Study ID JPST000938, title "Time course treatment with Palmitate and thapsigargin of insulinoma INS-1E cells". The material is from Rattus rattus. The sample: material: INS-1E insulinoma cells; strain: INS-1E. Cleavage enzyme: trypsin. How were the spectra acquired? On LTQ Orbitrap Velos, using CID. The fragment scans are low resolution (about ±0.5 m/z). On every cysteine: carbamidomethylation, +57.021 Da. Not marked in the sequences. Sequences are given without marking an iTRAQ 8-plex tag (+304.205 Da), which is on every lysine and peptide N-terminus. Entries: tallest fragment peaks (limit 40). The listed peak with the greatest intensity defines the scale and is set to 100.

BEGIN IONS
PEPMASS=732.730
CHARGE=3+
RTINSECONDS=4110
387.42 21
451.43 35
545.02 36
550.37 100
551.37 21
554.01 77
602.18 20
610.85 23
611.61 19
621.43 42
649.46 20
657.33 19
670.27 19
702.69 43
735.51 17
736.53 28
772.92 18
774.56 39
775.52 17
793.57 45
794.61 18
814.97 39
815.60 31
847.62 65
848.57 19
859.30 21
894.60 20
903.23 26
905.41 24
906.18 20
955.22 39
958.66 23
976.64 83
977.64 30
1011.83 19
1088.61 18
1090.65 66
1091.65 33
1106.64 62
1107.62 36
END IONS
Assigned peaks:
* 387.42 = y3 +VLR
* 649.46 = y5 +VY
* 736.53 = y6 +S
* 793.57 = y7 +G
* 894.60 = y8 +T
* 1106.64 = y10 +PD
* 554.01 = y10++
* 610.85 = y11++ +N
* 621.43 = b4
* 847.62 = b6 +LL
* 976.64 = b7 +E
* 1090.65 = b8 +N
* 702.69 = b11++ +PDT
* 774.56 = b13++ +GS
* 905.41 = b15++ +VY
* 955.22 = b16++ +V
* 1011.83 = b17++ +L
* 1088.61 = y10-H2O
* 958.66 = b7-H2O
* 550.37 = y4 or b3
* 814.97 = b14-H2O++ or y15-H2O++
* 794.61 = y7 isotope
* 848.57 = b6 isotope
* 977.64 = b7 isotope
* 1091.65 = b8 isotope
* 1107.62 = y10 isotope
Peptide candidates:
- GTSALLENPDTGSVYVLR [99%]
Molecular formula: C89[13C]7H158N25[15N]O32; Matched intensity: 76%; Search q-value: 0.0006; Source protein: Tripartite motif-containing protein 46 (Trim46, A0A0G2JXN2); Protein positions: 488-505